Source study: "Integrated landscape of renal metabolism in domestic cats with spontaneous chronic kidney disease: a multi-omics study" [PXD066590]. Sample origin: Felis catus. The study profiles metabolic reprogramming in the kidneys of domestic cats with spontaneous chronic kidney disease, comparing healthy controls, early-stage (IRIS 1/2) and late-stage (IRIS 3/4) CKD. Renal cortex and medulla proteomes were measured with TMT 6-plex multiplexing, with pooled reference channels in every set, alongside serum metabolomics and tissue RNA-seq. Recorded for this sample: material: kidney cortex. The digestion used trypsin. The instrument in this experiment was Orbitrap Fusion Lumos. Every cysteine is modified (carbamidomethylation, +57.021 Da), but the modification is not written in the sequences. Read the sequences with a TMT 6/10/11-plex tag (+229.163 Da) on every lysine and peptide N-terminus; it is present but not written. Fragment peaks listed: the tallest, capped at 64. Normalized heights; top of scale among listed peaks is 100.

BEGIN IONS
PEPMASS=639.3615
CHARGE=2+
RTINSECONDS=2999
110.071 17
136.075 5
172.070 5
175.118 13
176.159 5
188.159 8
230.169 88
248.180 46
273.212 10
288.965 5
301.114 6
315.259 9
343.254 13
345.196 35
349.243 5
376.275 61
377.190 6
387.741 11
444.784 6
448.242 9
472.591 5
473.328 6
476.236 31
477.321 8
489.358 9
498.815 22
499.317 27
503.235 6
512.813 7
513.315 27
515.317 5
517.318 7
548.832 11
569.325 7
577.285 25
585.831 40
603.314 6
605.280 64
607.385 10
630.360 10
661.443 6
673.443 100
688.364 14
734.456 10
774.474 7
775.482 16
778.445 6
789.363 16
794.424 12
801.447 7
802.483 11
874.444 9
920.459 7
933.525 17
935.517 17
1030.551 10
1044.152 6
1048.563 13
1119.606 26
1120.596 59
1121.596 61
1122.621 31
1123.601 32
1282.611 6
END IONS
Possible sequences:
#1 DMEPSIK [0.99]
Chemical formula: C50[13C]8H98N10[15N]2O17S
Theoretical neutral mass: 1276.7103 Da
Precursor error: -1.4 ppm
Matched intensity: 40%
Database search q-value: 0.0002
Protein: Microtubule-associated protein (MAP4, A0ABI8AQJ9)
Protein positions: 280-286
Taxon: Felis catus
Observed mass: 1276.708 Da
Labelled peaks: 376.275 y1, 489.358 y2, 673.443 y4, 802.483 y5, 933.525 y6, 345.196 b1, 476.236 b2, 605.280 b3, 789.363 b5, 448.242 a2, 577.285 a3, 630.360 p-H2O++, 230.169 intact tag